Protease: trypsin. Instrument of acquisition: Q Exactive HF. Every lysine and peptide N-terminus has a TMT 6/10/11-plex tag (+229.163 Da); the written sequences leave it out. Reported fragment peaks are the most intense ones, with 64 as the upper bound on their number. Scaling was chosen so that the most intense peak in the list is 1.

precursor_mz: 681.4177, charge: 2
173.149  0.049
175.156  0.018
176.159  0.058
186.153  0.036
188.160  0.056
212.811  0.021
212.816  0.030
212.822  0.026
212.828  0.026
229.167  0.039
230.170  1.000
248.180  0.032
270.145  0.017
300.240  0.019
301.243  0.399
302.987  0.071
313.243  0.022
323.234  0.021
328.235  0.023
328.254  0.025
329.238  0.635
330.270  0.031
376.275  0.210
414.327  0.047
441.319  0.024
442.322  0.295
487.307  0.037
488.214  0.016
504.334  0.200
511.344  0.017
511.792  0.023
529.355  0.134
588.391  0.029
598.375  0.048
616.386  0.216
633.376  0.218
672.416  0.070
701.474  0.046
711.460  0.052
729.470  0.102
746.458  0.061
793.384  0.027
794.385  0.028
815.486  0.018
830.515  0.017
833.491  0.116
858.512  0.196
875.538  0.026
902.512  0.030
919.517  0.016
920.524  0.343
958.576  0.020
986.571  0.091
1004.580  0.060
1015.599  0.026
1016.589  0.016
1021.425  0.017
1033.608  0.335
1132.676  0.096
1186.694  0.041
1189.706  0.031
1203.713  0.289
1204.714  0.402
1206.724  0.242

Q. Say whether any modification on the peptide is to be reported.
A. No, nothing to report.

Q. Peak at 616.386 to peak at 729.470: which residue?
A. The gap equals 113.084 and corresponds to leucine or isoleucine (L/I), which has a residue mass of 113.084.

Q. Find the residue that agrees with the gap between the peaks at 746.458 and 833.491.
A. The difference is 87.033, which corresponds to serine (S), residue mass 87.032.

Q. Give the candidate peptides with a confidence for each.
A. {"VISSIEQK": "85%", "VLSSIEQK": "10%"}

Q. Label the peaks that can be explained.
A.
intact tag 230.17
a1 301.24
b1 329.24
y1 376.28
a2 414.33
b2 442.32
y2-NH3 487.31
y2 504.33
b3-H2O 511.34
b3 529.36
a4 588.39
b4-H2O 598.38
b4 616.39
y3 633.38
precursor-H2O^2+ 672.42
a5 701.47
b5-H2O 711.46
b5 729.47
y4 746.46
y5-H2O 815.49
a6 830.52
y5 833.49
b6 858.51
y6-H2O 902.51
y6 920.52
a7 958.58
b7 986.57
y7-H2O 1015.60
y7-NH3 1016.59
y7 1033.61

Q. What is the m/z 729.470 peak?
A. m/z 729.470 represents b5, namely the first 5 residues (VISSI), charge 1+.

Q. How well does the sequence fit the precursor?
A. The calculated m/z is 681.4239, so the error is -9.0 ppm.